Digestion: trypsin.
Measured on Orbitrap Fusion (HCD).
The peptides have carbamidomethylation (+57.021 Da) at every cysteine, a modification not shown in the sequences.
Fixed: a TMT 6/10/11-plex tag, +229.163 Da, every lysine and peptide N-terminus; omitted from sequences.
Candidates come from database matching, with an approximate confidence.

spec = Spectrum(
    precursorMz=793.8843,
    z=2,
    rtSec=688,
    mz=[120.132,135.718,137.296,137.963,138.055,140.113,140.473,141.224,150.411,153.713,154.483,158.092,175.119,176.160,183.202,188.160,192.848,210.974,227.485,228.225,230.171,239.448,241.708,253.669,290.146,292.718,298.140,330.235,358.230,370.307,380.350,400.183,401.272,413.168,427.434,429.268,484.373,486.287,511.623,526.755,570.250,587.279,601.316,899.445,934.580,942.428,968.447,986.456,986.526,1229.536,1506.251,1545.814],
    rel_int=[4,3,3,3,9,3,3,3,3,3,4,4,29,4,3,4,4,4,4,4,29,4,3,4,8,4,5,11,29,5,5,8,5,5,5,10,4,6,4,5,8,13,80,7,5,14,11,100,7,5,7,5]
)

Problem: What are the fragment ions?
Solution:
* 175.12 = y1
* 290.15 = y2
* 587.28 = y5
* 986.46 = y9
* 1229.54 = y12
* 358.23 = b1
* 429.27 = b2
* 486.29 = b3
* 601.32 = b4
* 899.45 = b7
* 158.09 = y1-NH3
* 570.25 = y5-NH3
* 968.45 = y9-H2O
* 330.24 = a1
* 401.27 = a2
* 298.14 = PAE internal
* 400.18 = PSNT internal
* 413.17 = PAED internal
* 230.17 = cleaved tag

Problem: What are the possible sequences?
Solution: {"QAGDPSNTPAEDR": 0.99}

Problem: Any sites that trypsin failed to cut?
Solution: Zero.

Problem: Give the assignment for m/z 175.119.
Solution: The ion at m/z 175.119 is y1, corresponding to the last residue (R), charge 1+.

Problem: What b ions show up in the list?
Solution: b1, b2, b3, b4 and b7.

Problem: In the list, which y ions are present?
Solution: y1, y2, y5, y9 and y12.